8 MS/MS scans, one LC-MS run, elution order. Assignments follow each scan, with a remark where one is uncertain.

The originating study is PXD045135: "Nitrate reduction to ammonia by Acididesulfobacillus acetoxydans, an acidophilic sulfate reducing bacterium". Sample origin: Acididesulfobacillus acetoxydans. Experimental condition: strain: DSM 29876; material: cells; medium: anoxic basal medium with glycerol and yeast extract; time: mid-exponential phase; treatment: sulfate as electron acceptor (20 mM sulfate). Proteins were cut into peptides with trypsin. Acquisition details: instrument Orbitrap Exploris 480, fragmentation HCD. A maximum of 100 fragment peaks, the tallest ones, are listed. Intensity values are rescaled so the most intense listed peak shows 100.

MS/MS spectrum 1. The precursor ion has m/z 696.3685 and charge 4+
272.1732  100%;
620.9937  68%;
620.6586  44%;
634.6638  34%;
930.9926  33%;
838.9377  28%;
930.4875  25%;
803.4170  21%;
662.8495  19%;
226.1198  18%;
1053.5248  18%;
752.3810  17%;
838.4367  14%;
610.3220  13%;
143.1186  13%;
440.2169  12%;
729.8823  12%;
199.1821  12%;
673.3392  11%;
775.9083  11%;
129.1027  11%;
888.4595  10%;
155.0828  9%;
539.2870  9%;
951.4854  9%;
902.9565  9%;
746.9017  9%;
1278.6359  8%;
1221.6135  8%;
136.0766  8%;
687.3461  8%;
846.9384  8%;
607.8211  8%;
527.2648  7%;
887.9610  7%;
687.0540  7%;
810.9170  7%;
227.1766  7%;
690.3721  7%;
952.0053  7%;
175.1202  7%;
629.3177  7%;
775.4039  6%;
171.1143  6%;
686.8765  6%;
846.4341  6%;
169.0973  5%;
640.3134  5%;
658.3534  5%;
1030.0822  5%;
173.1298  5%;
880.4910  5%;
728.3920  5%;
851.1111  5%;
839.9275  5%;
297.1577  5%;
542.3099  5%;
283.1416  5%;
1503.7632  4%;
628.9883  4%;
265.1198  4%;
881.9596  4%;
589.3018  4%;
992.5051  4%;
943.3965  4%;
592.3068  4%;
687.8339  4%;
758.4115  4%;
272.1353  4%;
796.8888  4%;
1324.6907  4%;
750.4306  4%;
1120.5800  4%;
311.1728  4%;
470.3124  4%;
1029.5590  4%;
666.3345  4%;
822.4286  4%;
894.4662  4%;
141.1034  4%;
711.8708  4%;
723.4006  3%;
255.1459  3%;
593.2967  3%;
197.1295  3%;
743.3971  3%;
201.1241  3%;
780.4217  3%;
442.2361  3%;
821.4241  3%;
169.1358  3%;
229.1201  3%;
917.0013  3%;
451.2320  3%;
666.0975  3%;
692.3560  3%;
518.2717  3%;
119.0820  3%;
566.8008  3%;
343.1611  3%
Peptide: AVPVNEVALDPGAGPAPQADLDAKVDPR - 90%
Theoretical neutral mass: 2781.4297 Da; Share of listed intensity explained: 30%; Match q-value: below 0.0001
Interpreted peaks: 175.12 (y1); 272.17 (y2); 1324.69 (y12); 662.85 (y12^2+); 442.24 (y12^3+); 746.90 (y14^2+); 775.40 (y15^2+); 810.92 (y16^2+); 887.96 (y18^2+); 592.31 (y18^3+); 171.11 (b2); 610.32 (b6); 780.42 (b8); 255.15 (y2-17); 593.30 (b6-17); 692.36 (b7-17); 143.12 (a2); 226.12 (PGA internal); 283.14 (PGAG internal); 297.16 (APQ internal); 311.17 (PVN internal); 343.16 (VNE internal); 440.22 (PVNE internal); 451.23 (PGAGPA internal); 539.29 (PVNEV internal); 888.46 (y18^2+ iso1)

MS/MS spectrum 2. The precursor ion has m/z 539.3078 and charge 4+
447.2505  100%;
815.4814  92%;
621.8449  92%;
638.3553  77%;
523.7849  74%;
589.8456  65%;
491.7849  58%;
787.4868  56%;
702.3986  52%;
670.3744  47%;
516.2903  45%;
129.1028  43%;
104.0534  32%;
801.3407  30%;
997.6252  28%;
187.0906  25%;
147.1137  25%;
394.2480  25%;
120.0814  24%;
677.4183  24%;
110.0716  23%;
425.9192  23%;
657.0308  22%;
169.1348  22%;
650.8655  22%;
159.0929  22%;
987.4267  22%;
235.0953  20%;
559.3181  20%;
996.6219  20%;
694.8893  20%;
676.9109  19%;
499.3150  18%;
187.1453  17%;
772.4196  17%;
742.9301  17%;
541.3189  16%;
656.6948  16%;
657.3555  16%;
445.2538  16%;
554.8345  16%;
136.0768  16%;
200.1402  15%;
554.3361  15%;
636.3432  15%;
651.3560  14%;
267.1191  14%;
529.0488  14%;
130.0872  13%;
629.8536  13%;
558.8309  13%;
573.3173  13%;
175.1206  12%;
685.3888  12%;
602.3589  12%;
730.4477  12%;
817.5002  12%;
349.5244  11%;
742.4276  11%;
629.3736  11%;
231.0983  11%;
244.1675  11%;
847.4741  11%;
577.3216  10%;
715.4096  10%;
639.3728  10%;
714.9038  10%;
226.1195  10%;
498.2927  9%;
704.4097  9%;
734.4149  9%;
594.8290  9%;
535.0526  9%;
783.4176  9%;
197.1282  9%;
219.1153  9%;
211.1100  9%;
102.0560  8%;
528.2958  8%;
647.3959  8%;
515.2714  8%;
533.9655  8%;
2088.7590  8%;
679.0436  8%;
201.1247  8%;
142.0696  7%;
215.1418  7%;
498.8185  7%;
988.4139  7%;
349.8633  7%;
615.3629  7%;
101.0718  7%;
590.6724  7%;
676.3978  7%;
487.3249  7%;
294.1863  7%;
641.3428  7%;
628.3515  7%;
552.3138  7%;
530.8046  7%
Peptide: FLREVGLPPVPQM[Oxidation]VFRPR - 90%
Theoretical neutral mass: 2153.1932 Da; Share of listed intensity explained: 40%; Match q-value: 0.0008
Interpreted peaks: 175.12 (y1); 523.78 (y8^2+); 349.52 (y8^3+); 573.32 (y9^2+); 621.84 (y10^2+); 670.37 (y11^2+); 447.25 (y11^3+); 702.40 (b6); 815.48 (b7); 554.83 (b10^2+); 628.35 (b16^3+); 491.78 (y8-64^2+); 515.27 (y8-17^2+); 541.32 (y9-64^2+); 589.85 (y10-64^2+); 528.30 (b4-18); 787.49 (a7); 535.05 (prec-17^4+); 101.07 (imm. Q); 102.06 (imm. E); 104.05 (imm. M); 120.08 (imm. F)

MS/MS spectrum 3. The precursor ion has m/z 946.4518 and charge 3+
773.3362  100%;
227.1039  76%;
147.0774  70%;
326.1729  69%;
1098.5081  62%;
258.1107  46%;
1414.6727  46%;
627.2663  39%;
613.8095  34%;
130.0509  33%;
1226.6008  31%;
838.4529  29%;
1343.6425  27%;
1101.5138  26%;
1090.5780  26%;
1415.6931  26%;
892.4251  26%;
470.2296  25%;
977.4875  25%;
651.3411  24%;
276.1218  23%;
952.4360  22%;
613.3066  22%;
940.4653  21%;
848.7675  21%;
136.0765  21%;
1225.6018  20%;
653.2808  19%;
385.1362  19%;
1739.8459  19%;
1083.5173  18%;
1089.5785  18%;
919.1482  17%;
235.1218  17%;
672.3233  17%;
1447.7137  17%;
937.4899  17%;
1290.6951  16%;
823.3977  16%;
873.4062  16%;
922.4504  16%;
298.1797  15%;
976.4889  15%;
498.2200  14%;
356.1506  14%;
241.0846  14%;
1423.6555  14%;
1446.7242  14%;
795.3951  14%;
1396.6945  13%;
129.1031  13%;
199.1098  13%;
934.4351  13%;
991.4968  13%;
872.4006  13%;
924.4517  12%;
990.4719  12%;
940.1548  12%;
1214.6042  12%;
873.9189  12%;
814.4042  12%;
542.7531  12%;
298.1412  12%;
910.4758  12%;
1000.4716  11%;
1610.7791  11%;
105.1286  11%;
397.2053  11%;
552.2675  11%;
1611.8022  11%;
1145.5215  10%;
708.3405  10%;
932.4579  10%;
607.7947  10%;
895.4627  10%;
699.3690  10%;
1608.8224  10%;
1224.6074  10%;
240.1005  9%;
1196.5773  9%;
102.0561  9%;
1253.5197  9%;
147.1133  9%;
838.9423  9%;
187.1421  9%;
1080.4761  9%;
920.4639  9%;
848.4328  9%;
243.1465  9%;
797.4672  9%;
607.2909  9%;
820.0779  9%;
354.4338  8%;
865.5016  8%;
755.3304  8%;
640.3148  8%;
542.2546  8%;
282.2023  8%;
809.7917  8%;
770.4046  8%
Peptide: VVNKEEDGETLEAPEVPEVPDDGLEQ - 99%
Theoretical neutral mass: 2836.3138 Da; Share of listed intensity explained: 46%; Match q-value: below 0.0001
Interpreted peaks: 147.08 (y1); 276.12 (y2); 773.34 (y7); 872.40 (y8); 1098.51 (y10); 1423.66 (y13); 699.37 (b6); 814.40 (b7); 1000.47 (b9); 1101.51 (b10); 1214.60 (b11); 607.79 (b11^2+); 1343.64 (b12); 672.32 (b12^2+); 1414.67 (b13); 1739.85 (b16); 1196.58 (b22^2+); 130.05 (y1-17); 258.11 (y2-18); 755.33 (y7-18); 1080.48 (y10-18); 1083.52 (b10-18); 542.25 (b10-18^2+); 542.75 (b10-17^2+); 1396.69 (b13-18); 940.47 (prec-18^3+); 298.14 (EAP internal); 326.17 (PEV internal); 385.14 (PDDG internal); 498.22 (PDDGL internal); 552.27 (PEVPE internal); 627.27 (PDDGLE internal); 651.34 (PEVPEV internal); 653.28 (PEVPDD internal); 102.06 (imm. E)

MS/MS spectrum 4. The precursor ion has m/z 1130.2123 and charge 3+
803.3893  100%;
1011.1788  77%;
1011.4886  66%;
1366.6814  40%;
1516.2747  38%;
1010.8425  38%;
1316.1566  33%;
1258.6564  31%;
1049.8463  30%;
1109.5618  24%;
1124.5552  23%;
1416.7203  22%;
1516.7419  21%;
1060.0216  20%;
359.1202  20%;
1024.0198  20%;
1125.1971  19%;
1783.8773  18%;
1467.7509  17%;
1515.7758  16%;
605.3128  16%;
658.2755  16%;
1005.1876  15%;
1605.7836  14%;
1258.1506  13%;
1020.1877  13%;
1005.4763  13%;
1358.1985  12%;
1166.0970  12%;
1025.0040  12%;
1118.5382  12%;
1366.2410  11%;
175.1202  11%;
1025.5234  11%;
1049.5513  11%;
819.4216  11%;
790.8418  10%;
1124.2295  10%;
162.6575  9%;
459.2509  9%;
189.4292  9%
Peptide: GGEDPTTTDANLVAGRLDPGNFENKVDMEAVR - 90%
Theoretical neutral mass: 3387.6001 Da; Share of listed intensity explained: 41%; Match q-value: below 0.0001
Interpreted peaks: 175.12 (y1); 605.31 (y5); 819.42 (y7); 1605.78 (y14); 803.39 (y14^2+); 1024.02 (y18^2+); 1258.15 (y23^2+); 1416.72 (y26^2+); 1515.78 (y28^2+); 359.12 (b4); 658.28 (b7); 1783.88 (b18); 1124.23 (prec-18^3+); 1124.56 (prec-17^3+); 1258.66 (y23^2+ iso1); 1516.27 (y28^2+ iso1)

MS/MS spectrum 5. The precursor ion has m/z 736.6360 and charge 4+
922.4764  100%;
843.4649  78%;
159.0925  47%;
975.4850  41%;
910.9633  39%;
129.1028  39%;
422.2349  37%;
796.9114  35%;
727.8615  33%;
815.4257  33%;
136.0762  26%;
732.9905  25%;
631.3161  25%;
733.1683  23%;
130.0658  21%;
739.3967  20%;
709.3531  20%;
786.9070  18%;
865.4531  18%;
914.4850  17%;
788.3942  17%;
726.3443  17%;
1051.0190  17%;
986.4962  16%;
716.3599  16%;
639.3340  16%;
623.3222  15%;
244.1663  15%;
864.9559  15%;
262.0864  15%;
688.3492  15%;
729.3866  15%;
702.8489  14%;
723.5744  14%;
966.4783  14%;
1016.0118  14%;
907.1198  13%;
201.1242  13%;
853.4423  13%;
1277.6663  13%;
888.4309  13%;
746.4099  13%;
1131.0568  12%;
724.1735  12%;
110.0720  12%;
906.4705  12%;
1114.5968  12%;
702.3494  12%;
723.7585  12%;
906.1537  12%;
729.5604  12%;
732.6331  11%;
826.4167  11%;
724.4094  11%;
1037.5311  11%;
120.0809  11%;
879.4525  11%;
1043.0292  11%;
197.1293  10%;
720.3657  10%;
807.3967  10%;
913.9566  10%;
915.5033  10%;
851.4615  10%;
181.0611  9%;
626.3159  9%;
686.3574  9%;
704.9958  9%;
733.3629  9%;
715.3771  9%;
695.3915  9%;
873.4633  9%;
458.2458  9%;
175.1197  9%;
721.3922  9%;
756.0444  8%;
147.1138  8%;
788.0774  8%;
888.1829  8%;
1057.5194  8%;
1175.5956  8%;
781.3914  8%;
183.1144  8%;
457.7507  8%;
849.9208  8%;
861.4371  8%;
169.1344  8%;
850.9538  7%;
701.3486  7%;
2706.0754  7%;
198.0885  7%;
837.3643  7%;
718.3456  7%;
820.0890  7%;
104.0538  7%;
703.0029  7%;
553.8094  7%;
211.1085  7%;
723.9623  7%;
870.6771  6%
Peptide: QRVDLVAREVYGADGVDWAPEAEAKAK - 90%
Theoretical neutral mass: 2942.4886 Da; Share of listed intensity explained: 36%; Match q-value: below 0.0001
Interpreted peaks: 147.11 (y1); 746.41 (y7); 843.46 (y8); 422.23 (y8^2+); 914.49 (y9); 457.75 (y9^2+); 686.36 (y13^2+); 626.32 (y18^3+); 729.39 (b13^2+); 786.91 (b14^2+); 815.43 (b15^2+); 864.96 (b16^2+); 922.48 (b17^2+); 1051.02 (b19^2+); 733.36 (b20^3+); 129.10 (y1-18); 201.12 (y2-17); 826.42 (y8-17); 913.96 (b17-17^2+); 136.08 (imm. Y); 159.09 (imm. W); 865.45 (b16^2+ iso1)

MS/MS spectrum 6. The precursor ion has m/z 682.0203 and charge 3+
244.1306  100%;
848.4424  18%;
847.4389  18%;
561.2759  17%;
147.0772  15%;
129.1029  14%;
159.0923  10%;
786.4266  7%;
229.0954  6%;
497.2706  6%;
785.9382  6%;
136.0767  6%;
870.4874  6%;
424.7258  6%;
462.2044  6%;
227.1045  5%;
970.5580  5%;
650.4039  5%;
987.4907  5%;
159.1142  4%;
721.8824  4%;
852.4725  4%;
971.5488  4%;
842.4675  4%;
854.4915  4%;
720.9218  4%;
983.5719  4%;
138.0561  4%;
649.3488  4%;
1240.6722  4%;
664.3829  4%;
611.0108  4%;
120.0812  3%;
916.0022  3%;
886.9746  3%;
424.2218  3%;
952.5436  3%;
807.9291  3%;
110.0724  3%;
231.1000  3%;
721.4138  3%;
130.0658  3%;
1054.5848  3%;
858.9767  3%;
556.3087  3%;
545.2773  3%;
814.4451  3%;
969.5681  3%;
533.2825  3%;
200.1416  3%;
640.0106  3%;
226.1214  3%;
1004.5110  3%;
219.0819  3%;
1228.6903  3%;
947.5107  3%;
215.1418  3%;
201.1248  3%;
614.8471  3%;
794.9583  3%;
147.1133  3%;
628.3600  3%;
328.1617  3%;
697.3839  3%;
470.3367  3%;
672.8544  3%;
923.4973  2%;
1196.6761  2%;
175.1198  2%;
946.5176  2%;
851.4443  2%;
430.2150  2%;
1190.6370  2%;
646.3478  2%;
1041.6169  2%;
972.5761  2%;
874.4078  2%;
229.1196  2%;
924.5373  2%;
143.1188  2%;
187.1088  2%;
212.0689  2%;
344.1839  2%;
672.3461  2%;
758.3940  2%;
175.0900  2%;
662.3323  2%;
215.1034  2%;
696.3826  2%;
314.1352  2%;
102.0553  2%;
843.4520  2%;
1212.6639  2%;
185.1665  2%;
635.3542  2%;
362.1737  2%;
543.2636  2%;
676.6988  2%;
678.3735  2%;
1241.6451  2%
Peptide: AM[Oxidation]DKVPTDIKSLVEAWPQ - 90%
Theoretical neutral mass: 2043.0347 Da; Share of listed intensity explained: 39%; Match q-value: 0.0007
Interpreted peaks: 147.08 (y1); 244.13 (y2); 430.22 (y3); 219.08 (b2); 462.20 (b4); 561.28 (b5); 874.41 (b8); 987.49 (b9); 807.93 (b15^2+); 226.12 (y2-18); 227.10 (y2-17); 543.26 (b5-18); 923.50 (b9-64); 649.35 (b12-18^2+); 533.28 (a5); 314.14 (PTD internal); 102.06 (imm. E); 159.09 (imm. W)
Probable co-eluting peptide: EIARPFVGVVNSYTELVPGHMHLR/4 at m/z 681.12, with 175.12 (y1); 556.31 (y4); 847.44 (y7); 870.49 (b8); 946.52 (y8)

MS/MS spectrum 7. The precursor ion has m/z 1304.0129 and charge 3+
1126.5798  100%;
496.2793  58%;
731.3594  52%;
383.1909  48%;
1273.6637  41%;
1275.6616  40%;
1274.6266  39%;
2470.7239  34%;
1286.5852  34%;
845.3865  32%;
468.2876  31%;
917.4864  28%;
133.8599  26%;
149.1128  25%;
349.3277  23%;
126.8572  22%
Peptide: PIDGLPPVQSPQQQLLQQQEQGQVFPLANPASEEAK - 60%
Interpreted peaks: 731.36 (y7); 845.39 (y8); 1126.58 (y11); 1273.66 (y12); 383.19 (b4); 496.28 (b5)

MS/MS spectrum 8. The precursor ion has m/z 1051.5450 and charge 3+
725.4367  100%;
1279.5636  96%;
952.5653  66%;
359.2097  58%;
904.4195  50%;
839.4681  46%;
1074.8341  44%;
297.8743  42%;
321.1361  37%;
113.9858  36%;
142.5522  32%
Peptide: IMRQEDMPFMPDGTPIEIVLNPLGVPSR - 60%
Interpreted peaks: 359.21 (y3); 725.44 (y7); 839.47 (y8); 952.57 (y9); 904.42 (b7); 1279.56 (b10)